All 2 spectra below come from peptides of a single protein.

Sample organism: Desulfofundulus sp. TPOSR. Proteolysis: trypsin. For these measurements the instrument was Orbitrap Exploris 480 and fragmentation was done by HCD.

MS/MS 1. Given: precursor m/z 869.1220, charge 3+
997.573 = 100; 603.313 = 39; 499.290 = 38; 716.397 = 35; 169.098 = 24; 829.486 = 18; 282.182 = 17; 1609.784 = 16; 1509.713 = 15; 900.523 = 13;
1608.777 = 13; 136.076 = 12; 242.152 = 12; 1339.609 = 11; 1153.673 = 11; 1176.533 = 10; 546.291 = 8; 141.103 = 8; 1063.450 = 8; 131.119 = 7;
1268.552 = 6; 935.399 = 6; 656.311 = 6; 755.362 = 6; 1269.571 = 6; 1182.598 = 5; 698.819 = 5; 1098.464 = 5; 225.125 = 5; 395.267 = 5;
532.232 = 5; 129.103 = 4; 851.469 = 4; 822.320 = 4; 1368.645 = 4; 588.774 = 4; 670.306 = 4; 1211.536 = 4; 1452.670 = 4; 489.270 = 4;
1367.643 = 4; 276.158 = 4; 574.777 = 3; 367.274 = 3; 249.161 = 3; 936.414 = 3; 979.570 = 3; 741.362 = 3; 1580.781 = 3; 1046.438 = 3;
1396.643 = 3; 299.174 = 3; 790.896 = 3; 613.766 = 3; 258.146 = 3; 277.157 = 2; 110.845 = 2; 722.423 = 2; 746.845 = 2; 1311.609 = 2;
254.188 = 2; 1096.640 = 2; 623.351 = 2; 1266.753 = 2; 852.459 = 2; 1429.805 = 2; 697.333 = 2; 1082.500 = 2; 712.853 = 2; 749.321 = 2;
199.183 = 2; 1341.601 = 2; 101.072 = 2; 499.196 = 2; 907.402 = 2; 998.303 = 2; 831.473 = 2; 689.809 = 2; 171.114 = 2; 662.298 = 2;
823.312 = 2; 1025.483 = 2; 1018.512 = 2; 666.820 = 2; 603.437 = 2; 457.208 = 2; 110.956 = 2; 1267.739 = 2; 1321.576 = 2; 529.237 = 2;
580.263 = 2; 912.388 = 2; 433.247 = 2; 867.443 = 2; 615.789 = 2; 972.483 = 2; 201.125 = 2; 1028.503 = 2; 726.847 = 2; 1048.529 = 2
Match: LQGEYGYHDIYLGVPAIIGGGGVEK
Reliability: 99%
Ions assigned:
* 276.16 = y2
* 489.27 = y5
* 546.29 = y6
* 603.31 = y7
* 716.40 = y8
* 829.49 = y9
* 900.52 = y10
* 997.57 = y11
* 499.29 = y11(2+)
* 1096.64 = y12
* 1153.67 = y13
* 1266.75 = y14
* 1429.81 = y15
* 1182.60 = y23(2+)
* 242.15 = b2
* 299.17 = b3
* 1063.45 = b9
* 532.23 = b9(2+)
* 1176.53 = b10
* 588.77 = b10(2+)
* 1339.61 = b11
* 670.31 = b11(2+)
* 1452.67 = b12
* 726.85 = b12(2+)
* 1509.71 = b13
* 755.36 = b13(2+)
* 1608.78 = b14
* 129.10 = y1-H2O
* 258.15 = y2-H2O
* 979.57 = y11-H2O
* 225.13 = b2-NH3
* 1046.44 = b9-NH3
* 580.26 = b10-NH3(2+)
* 1321.58 = b11-H2O
* 746.85 = b13-NH3(2+)
* 1311.61 = a11
* 1580.78 = a14
* 141.10 = internal PA-CO
* 169.10 = internal PA
* 171.11 = internal LG
* 249.16 = internal IY-CO
* 277.16 = internal IY
* 282.18 = internal PAI
* 395.27 = internal PAII
* 433.25 = internal YLGV
* 101.07 = Imm-Q
* 136.08 = Imm-Y
* 1609.78 = b14 13C

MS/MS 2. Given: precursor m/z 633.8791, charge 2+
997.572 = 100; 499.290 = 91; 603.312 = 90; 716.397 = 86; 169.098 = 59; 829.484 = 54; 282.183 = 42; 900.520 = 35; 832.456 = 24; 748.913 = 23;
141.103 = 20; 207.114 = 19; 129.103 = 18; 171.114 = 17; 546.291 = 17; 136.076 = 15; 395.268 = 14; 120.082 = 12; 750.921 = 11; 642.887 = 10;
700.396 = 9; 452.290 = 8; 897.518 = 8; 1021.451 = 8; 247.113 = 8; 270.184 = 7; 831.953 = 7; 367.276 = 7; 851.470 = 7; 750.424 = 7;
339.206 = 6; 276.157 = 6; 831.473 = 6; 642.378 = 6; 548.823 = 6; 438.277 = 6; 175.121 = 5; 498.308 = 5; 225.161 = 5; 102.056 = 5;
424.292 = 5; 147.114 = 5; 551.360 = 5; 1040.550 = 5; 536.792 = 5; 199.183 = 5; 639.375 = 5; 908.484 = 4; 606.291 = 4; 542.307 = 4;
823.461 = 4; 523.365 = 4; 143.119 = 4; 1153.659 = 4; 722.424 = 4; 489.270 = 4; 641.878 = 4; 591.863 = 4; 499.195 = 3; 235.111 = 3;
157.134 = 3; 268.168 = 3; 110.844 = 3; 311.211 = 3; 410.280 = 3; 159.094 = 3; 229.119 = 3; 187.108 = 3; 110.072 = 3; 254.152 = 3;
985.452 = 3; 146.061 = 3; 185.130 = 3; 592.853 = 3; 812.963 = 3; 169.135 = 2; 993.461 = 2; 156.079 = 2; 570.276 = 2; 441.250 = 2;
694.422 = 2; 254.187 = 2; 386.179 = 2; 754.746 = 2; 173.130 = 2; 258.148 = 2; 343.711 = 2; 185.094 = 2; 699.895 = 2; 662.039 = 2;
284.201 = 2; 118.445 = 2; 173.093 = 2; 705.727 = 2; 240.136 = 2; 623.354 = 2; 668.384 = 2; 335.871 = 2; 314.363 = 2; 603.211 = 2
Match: LGVPAIIGGGGVEK
Reliability: 99%
Ions assigned:
* 147.11 = y1
* 276.16 = y2
* 489.27 = y5
* 546.29 = y6
* 603.31 = y7
* 716.40 = y8
* 829.48 = y9
* 900.52 = y10
* 997.57 = y11
* 499.29 = y11(2+)
* 548.82 = y12(2+)
* 1153.66 = y13
* 171.11 = b2
* 270.18 = b3
* 438.28 = b5
* 551.36 = b6
* 129.10 = y1-H2O
* 258.15 = y2-H2O
* 143.12 = a2
* 410.28 = a5
* 523.37 = a6
* 141.10 = internal PA-CO
* 157.13 = internal AI-CO
* 169.10 = internal PA
* 185.13 = internal AI
* 229.12 = internal VE
* 254.15 = internal GVP
* 268.17 = internal VPA
* 282.18 = internal PAI
* 284.20 = internal IIG
* 395.27 = internal PAII
* 452.29 = internal PAIIG
* 102.06 = Imm-E

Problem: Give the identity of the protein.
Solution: Malate dehydrogenase (mdh, A0A1M6BJ77, Desulfofundulus thermosubterraneus).

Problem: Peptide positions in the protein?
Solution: LQGEYGYHDIYLGVPAIIGGGGVEK (255-279), LGVPAIIGGGGVEK (266-279).

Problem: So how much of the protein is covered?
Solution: That is 25 of 310 residues, so 8%.